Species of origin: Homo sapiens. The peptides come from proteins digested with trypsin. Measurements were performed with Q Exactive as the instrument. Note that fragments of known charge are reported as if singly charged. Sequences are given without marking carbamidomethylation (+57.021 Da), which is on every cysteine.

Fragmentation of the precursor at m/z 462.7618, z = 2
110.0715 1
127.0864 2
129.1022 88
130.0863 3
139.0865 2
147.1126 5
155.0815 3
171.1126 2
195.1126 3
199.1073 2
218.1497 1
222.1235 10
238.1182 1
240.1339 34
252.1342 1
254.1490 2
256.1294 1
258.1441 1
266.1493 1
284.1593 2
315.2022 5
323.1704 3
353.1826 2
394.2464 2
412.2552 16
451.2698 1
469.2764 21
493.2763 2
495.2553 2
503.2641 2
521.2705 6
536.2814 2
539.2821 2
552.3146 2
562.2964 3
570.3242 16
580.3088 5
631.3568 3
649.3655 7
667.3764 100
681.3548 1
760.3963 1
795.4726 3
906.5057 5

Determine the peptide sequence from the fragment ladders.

The uncharged mass of the precursor at m/z 462.7618 (2+) is 923.509 Da.

y ladder, starting at 19.018 for water plus a proton, read from the C-terminus:
y1 147.1126: +128.0948 = K
y2 218.1497: +71.0371 = A
y3 315.2022: +97.0525 = P
y4 412.2552: +97.0530 = P
y5 469.2764: +57.0212 = G
y6 570.3242: +101.0478 = T
y7 667.3764: +97.0522 = P
y8 795.4726: +128.0962 = K
From the end of the y ladder to the whole peptide (MH+): 129.04 = E

The matching sequence is EKPTGPPAK, which has a calculated mass of 923.508 Da.

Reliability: confident
What each peak is: 127.09 = int. GP-28 | 129.10 = y1-18 | 130.09 = y1-17 | 147.11 = y1 | 155.08 = int. GP | 171.11 = int. PT-28 | 195.11 = int. PP | 199.11 = int. PT | 218.15 = y2 | 238.12 = int. PTG-18 | 240.13 = b2-18 | 252.13 = int. GPP | 256.13 = int. PTG | 258.14 = b2 | 266.15 = int. PPA | 315.20 = y3 | 323.17 = int. GPPA | 353.18 = int. PTGP | 394.25 = y4-18 | 412.26 = y4 | 469.28 = y5 | 495.26 = b5-18 | 521.27 = int. PTGPPA | 552.31 = y6-18 | 570.32 = y6 | 649.37 = y7-18 | 667.38 = y7 | 760.40 = b8-18 | 795.47 = y8